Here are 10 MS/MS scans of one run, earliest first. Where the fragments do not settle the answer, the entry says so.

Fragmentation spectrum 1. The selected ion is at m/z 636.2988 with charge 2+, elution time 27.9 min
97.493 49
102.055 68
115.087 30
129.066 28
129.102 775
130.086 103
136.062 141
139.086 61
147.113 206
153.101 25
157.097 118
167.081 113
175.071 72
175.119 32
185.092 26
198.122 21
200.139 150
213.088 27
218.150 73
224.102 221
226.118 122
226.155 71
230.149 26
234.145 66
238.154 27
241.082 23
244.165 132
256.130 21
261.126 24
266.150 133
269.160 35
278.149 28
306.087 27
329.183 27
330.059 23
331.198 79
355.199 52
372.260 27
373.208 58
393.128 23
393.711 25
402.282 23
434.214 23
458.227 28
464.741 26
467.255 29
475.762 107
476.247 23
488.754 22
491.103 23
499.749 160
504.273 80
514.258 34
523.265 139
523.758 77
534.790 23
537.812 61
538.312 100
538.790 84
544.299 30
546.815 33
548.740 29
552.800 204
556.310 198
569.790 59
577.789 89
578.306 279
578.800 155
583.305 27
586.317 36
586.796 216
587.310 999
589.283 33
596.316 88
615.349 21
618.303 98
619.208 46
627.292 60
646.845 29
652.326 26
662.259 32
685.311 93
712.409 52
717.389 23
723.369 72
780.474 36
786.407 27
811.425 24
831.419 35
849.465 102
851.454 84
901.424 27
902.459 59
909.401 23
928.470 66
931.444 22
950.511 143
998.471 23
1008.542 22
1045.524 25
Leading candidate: S[+79.9663]PGTHRPPGASK - 99%
Precursor mass error: +0.9 ppm
Peak labels:
587.31	prec-H3PO4 2+
129.10	y1-H2O
224.10	b3-H3PO4
147.11	y1
552.80	y11 2+
556.31	y6
950.51	y9
226.12	internal PGA
167.08	b2-H3PO4
475.76	y9 2+
130.09	y1-NH3
849.47	y8
618.30	b6-H3PO4
504.27	y10 2+
234.15	y2
627.29	prec-H2O 2+
712.41	y7
514.26	b11-H3PO4 2+
256.13	internal PGT

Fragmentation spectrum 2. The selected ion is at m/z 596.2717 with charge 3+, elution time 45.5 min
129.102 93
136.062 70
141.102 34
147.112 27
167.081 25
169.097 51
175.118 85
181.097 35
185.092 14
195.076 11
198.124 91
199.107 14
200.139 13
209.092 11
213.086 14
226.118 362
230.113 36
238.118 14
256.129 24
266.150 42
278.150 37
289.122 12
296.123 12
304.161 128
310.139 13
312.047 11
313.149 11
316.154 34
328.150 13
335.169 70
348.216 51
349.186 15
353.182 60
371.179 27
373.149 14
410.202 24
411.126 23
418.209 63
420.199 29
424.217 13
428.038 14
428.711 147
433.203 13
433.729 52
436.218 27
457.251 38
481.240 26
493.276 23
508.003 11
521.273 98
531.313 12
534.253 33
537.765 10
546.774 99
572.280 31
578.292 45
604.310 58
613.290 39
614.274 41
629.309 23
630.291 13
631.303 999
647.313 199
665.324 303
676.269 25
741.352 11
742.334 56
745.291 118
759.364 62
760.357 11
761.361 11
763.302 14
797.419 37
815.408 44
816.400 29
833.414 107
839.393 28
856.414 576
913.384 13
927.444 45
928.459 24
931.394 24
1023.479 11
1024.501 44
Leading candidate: TQT[+79.9663]PPASPAPQPTEER - 98%
Precursor mass error: -0.1 ppm; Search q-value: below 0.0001
Peak labels:
631.30	y5
856.41	y7
226.12	internal PQ
665.32	b7-H3PO4
428.71	y7 2+
304.16	y2
745.29	b7-H2O
833.41	b9-H3PO4
521.27	internal PPASPA
198.12	internal PQ-CO
175.12	y1
759.36	y6
353.18	internal PPAS
742.33	y6-NH3
169.10	internal PA
927.44	y8
578.29	b6-H3PO4
1024.50	y9
266.15	internal PPA
614.27	y5-NH3
613.29	y5-H2O
230.11	b2
181.10	internal PT-H2O
316.15	y5 2+
141.10	internal PA-CO
534.25	y4
420.20	y7-NH3 2+
839.39	y7-NH3
371.18	y6-H2O 2+
167.08	internal SP-H2O
676.27	b6
256.13	internal PAS
410.20	b4-H3PO4
931.39	b9
411.13	b3
185.09	internal SP
763.30	b7
238.12	internal PAS-H2O
199.11	internal PT
213.09	b2-NH3
424.22	internal PQPT
433.20	y3
310.14	internal PTE-H2O
328.15	internal PTE
913.38	b9-H2O
741.35	y6-H2O
313.15	b3-H3PO4

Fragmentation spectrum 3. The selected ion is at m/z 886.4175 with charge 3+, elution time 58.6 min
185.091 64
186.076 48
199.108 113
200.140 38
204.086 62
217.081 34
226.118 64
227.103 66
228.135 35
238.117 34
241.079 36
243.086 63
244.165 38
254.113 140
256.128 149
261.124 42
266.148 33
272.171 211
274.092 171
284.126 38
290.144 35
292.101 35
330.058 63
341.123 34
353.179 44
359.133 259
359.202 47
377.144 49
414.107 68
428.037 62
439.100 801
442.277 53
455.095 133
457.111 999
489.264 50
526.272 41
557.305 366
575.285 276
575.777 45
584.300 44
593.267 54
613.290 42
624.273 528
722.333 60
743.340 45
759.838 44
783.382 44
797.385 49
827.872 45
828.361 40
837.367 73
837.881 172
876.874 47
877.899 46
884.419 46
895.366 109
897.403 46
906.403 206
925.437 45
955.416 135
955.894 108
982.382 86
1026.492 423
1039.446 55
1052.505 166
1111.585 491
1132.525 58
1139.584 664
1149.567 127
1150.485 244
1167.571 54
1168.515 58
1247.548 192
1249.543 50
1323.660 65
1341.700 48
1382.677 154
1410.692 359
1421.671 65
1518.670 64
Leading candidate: ATASPRPSSGNIPSSPPASGGGS[+79.9663]PTSPR - 90%
Precursor mass error: +2.4 ppm; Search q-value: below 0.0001
Peak labels:
1139.58	b12
624.27	y13 2+
1111.59	a12
1026.49	b11
557.31	y5
1410.69	b15
575.29	y13-H3PO4 2+
1150.49	y12
272.17	y2
1247.55	y13
1052.51	y12-H3PO4
256.13	internal ASP
1149.57	y13-H3PO4
895.37	y9
1323.66	b14
1518.67	y16
226.12	b3-H2O
797.39	y9-H3PO4
359.20	y3
884.42	y10-H3PO4
759.84	y16 2+
353.18	internal SPPA
238.12	internal ASP-H2O
266.15	internal PPA

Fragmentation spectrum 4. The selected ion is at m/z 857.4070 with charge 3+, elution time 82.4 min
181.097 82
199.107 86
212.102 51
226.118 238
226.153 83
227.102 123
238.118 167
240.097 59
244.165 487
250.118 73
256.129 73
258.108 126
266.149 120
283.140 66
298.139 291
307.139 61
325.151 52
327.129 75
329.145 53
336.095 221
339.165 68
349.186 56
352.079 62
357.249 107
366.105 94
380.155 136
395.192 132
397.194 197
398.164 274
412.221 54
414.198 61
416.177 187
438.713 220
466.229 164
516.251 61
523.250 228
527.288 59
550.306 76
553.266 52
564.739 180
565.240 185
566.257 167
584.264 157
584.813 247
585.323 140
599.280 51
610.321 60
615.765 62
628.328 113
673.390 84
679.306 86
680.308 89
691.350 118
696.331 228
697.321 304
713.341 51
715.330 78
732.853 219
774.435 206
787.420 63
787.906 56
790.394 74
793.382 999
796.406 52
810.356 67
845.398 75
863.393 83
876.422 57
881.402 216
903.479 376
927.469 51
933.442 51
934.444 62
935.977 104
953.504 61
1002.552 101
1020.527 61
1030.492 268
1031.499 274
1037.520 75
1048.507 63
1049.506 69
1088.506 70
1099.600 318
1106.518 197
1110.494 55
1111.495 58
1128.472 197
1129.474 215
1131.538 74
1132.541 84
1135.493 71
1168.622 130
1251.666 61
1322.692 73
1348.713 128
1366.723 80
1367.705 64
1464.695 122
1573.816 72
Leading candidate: EGAASPAPEAPQPTS[+79.9663]PVETSTQLPK - 98%
Precursor mass error: +1.7 ppm
Peak labels:
244.17	y2
903.48	y8
1099.60	y10
298.14	internal APE
398.16	b5-H2O
584.81	y11-H3PO4 2+
523.25	internal PEAPQ
732.85	y13 2+
881.40	b10
774.44	y7
1106.52	b12
416.18	b5
238.12	internal ASP-H2O
566.26	b7-H2O
466.23	internal PAPEA
584.26	b7
395.19	internal PAPE
1168.62	y11-H3PO4
258.11	b3
1464.70	y13
266.15	internal PAP
357.25	y3
1002.55	y9
366.11	internal PTS[+79.9663]
673.39	y6
863.39	b10-H2O
226.15	y2-H2O
1366.72	y13-H3PO4
550.31	y10 2+
845.40	y15 2+
256.13	internal ASP
1088.51	b12-H2O
810.36	b9
240.10	b3-H2O
329.15	b4

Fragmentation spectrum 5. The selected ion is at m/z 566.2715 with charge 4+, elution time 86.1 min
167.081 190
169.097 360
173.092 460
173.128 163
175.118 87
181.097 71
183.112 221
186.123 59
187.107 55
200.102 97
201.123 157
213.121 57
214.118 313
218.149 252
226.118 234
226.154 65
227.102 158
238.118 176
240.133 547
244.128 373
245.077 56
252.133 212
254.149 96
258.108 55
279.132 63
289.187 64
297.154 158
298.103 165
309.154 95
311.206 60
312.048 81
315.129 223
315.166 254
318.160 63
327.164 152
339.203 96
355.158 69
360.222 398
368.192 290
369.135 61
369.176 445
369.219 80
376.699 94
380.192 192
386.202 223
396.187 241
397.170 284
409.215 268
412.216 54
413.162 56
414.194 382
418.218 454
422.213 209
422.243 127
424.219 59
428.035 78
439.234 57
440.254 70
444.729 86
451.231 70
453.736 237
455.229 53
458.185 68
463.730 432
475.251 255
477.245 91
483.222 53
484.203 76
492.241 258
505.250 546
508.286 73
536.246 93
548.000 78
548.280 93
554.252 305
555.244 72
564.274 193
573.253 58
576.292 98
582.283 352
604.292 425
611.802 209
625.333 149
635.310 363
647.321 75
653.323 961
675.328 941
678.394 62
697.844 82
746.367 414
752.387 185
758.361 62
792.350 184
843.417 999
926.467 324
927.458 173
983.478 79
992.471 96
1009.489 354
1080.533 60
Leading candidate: QADVPAAVT[+79.9663]AAAATTPAAEDAAAK - 70% / QADVPAAVTAAAATT[+79.9663]PAAEDAAAK - 30%
Localization is not certain.
Peak labels for the first candidate:
843.42	y9
653.32	b7
675.33	y7
240.13	internal PAA
173.09	internal AT
369.18	internal PAAE
463.73	y10-H2O 2+
604.29	y6
746.37	y8
360.22	y4
414.19	b4
244.13	internal AAT
635.31	b7-H2O
169.10	internal PA
582.28	b6
214.12	internal AAA
397.17	b4-NH3
475.25	y5
315.17	internal AAAT
218.15	y2
396.19	b4-H2O
226.12	internal AAT-H2O
386.20	a4
315.13	b3
422.21	y9 2+
564.27	b6-H2O
752.39	b8
298.10	b3-NH3
201.12	y2-NH3
200.10	b2
339.20	internal VPAA
484.20	internal PAAED
289.19	y3
245.08	internal ED
258.11	internal DAA

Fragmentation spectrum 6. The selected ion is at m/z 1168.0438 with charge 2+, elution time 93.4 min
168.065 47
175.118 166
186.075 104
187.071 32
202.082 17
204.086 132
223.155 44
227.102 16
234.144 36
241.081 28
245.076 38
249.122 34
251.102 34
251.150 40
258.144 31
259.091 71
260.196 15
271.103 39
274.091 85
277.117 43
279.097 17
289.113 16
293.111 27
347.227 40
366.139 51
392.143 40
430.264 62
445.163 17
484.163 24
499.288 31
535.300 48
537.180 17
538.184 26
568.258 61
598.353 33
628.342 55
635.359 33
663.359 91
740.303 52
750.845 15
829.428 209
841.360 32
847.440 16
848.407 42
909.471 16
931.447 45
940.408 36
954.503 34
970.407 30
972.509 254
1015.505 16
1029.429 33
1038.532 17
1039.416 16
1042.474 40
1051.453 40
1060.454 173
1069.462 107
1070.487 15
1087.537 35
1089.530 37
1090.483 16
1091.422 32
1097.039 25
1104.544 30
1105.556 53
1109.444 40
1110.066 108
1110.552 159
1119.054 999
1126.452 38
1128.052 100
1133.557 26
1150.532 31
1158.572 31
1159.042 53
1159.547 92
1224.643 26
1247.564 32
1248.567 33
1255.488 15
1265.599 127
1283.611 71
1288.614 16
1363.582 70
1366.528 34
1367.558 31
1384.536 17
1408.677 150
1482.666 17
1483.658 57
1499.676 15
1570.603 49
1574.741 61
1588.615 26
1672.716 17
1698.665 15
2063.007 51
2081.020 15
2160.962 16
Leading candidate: [-17.0265]-QPGLRQPS[+79.9663]PSHDGSLSPLQDR - 85% / another sequence or form - 15%
Precursor mass error: -1.0 ppm; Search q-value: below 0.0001
Peak labels:
1119.05	prec-H3PO4 2+
972.51	y9
829.43	b8-H3PO4
175.12	y1
1408.68	y13
1265.60	b12-H3PO4
1159.55	prec-NH3 2+
663.36	b6
1363.58	b12
1574.74	y15-H3PO4
628.34	y5
1159.04	prec-H2O 2+
2063.01	b20-H3PO4
535.30	b5
1087.54	y10
954.50	y9-H2O
1248.57	b11
635.36	a6
258.14	internal GSL
1672.72	y15
2160.96	b20

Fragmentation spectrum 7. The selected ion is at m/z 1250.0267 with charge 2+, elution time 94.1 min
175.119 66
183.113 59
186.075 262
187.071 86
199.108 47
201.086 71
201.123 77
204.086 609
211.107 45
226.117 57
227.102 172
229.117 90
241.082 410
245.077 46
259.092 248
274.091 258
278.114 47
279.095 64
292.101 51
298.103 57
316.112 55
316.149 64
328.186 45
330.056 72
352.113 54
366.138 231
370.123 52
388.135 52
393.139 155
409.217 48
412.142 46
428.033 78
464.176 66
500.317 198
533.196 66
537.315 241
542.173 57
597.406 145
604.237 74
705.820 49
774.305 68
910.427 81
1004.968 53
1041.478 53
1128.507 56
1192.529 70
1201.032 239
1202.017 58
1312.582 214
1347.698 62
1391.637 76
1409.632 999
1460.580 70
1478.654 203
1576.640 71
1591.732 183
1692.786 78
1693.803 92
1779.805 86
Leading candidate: DYNASASTIS[+79.9663]PPSSMEEDKFSR - 99%
Precursor mass error: +3.2 ppm; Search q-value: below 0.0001
Peak labels:
1409.63	y12
241.08	internal EE-H2O
259.09	internal EE
537.32	y4
1201.03	prec-H3PO4 2+
1312.58	y11
1478.65	y13-H3PO4
1591.73	y14-H3PO4
393.14	b3
1693.80	y15-H3PO4 iso1
1779.81	y16-H3PO4
910.43	y7
1692.79	y15-H3PO4
1391.64	y12-H2O
604.24	b6-H2O
1576.64	y13
1192.53	y21 2+
175.12	y1
464.18	b4
533.20	b5-H2O
279.10	b2
1128.51	y9
1041.48	y8
1004.97	y19-H3PO4 2+
409.22	y3
278.11	internal YN
245.08	internal ED

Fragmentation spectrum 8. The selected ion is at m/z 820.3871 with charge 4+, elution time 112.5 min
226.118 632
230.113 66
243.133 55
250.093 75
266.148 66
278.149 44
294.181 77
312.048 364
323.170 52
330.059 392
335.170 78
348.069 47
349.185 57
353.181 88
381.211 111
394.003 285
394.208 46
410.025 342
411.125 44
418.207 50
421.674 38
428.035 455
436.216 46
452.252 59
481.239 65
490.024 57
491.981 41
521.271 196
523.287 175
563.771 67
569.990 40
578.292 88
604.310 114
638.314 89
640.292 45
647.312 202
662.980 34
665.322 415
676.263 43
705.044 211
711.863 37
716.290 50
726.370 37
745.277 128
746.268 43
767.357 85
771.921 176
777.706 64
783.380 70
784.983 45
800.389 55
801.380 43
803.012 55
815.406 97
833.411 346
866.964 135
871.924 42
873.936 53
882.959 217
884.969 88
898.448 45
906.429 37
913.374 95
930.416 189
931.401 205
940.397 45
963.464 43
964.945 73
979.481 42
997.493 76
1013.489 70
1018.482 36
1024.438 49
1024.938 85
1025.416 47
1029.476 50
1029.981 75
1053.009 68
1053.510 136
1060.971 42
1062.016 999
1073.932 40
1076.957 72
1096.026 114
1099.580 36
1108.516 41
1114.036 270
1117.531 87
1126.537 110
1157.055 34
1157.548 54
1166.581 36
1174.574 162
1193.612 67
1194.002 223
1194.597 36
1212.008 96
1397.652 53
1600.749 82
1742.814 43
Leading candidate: TQT[+79.9663]PPASPAPQPTEERLPSSPVYEDAASFK - 95%
Precursor mass error: +0.4 ppm; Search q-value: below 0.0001
Peak labels:
1062.02	y19 2+
665.32	b7-H3PO4
833.41	b9-H3PO4
931.40	b9
521.27	internal PPASPA
930.42	y8
523.29	y5
1174.57	y21 2+
1053.51	y19-NH3 2+
745.28	b7-H2O
381.21	y3
1126.54	y10
913.37	b9-H2O
638.31	y6
578.29	b6-H3PO4
353.18	internal PPAS
1117.53	y20-NH3 2+
767.36	y7
294.18	y2
783.38	y21 3+
1013.49	y18 2+
1053.01	y19-H2O 2+
563.77	y10 2+
230.11	b2
266.15	internal PPA
452.25	y4
1397.65	y13
323.17	internal PQP
1029.48	y9
394.21	internal PAPQ
898.45	y16 2+
411.13	b3
676.26	b6
746.27	b7-NH3
1108.52	y10-H2O

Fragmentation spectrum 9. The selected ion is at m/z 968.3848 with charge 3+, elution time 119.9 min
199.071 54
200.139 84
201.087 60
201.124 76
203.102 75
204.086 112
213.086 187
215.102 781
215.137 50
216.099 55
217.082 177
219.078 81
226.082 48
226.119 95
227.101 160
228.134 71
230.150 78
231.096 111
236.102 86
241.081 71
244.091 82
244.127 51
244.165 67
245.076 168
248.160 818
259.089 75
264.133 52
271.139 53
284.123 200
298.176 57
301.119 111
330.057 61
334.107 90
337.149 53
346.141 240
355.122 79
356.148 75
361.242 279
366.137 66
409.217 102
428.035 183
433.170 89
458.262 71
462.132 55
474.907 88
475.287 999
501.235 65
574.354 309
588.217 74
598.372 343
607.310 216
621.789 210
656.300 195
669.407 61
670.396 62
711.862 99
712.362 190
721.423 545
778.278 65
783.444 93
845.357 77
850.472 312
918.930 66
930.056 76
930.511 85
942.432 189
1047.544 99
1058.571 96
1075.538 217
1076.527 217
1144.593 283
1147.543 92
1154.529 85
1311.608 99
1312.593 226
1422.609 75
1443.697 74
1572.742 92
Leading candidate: DVMSDETNNEETES[+79.9663]PS[+79.9663]QEFVNITK - 90%
Precursor mass error: +6.4 ppm
Peak labels:
475.29	y4
248.16	y2
215.10	b2
721.42	y6
850.47	y7
574.35	y5
1144.59	y10-H3PO4
361.24	y3
346.14	b3
621.79	y10 2+
656.30	y11-H3PO4 2+
213.09	internal ET-H2O
217.08	internal DE-CO
245.08	internal DE
231.10	internal ET
1047.54	y9-H3PO4
1311.61	y11-H3PO4
334.11	internal MSD
433.17	b4
200.14	internal NI-CO
244.09	internal NE
219.08	internal MS
230.15	y2-H2O
259.09	internal EE
203.10	internal ET-CO
228.13	internal NI
241.08	internal EE-H2O
458.26	y4-NH3
778.28	b7
216.10	internal TN
215.14	internal IT
226.08	internal NE-H2O

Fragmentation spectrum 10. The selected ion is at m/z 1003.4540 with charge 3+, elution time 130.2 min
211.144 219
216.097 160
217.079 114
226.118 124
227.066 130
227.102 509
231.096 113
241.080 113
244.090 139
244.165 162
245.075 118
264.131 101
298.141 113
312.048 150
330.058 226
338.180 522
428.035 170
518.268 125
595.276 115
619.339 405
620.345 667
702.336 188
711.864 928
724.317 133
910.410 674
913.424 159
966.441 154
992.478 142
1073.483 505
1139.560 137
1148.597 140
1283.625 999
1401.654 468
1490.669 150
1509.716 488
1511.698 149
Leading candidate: AELS[+79.9663]YRGPVSETEPEPLYSVEAADYR - 65% / AELSYRGPVS[+79.9663]ETEPEPLYSVEAADYR - 20% / another sequence or form - 15%
Localization is not certain.
Peak labels for the first candidate:
1283.63	y11
910.41	y8
338.18	y2
227.10	y3 2+
1073.48	y9
1509.72	y13
1401.65	b13-H3PO4
211.14	internal PL
702.34	b6-H3PO4
724.32	y6
595.28	y5
217.08	internal SE
298.14	y5 2+
231.10	internal ET

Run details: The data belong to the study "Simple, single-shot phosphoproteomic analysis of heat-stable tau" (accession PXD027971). The study's record names Macaca mulatta and Rattus norvegicus. The sample: material: dorsolateral prefrontal cortex; time: 28.6 years of age; age group: aged; extract: heat-stable fraction, TiO2 phosphopeptide enrichment. Protein cleavage by trypsin. Instrument: Q Exactive.